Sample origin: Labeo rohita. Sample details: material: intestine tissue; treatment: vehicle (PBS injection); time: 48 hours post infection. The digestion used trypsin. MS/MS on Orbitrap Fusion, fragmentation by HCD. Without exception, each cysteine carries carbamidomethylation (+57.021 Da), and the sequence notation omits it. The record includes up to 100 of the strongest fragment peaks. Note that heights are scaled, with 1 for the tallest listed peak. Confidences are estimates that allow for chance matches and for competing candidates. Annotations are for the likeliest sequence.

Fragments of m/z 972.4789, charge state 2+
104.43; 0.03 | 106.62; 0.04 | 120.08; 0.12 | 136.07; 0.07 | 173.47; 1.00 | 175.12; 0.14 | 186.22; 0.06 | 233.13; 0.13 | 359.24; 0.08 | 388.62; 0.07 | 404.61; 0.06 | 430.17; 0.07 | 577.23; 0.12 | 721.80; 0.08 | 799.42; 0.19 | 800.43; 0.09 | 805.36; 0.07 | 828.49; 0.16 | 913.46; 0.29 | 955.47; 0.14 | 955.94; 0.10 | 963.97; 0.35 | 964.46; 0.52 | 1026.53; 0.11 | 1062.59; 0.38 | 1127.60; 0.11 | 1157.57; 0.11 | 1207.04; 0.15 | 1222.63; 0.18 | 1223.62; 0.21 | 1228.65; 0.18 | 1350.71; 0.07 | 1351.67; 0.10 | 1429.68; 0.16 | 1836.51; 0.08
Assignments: 964.46: precursor-17(2+) M+1 | 1062.59: y10 | 963.97: precursor-17(2+) | 1223.62: y11 M+1 | 1222.63: y11 | 828.49: y8 | 175.12: y1 | 577.23: b5-17 | 120.08: imm. F | 359.24: y3 | 430.17: b4-17 | 1350.71: y12
Best candidate: QGFNFQCPHGEALVAIR
Confidence in the match: 90%
Mods: only the fixed ones
Molecular formula: C86H130N26O24S
Calculated monoisotopic mass: 1942.9472 Da
Share of listed intensity explained: 41%
Bonds covered: 6 of 16
From protein: Dermatopontin (H4Q32_012120, A0ABQ8ML37)
Order not fixed by the main ion series: Q1-F5, P8-H9, G10-V14, A15-I16
Probable second peptide in the scan: IVQTYHVNMAGTNPYTTINPQEINAK, charge 3, m/z 973.16; its peaks: 799.42: y7 | 1127.60: y10 | 1157.57: b10 | 1228.65: y11 | 1429.68: b13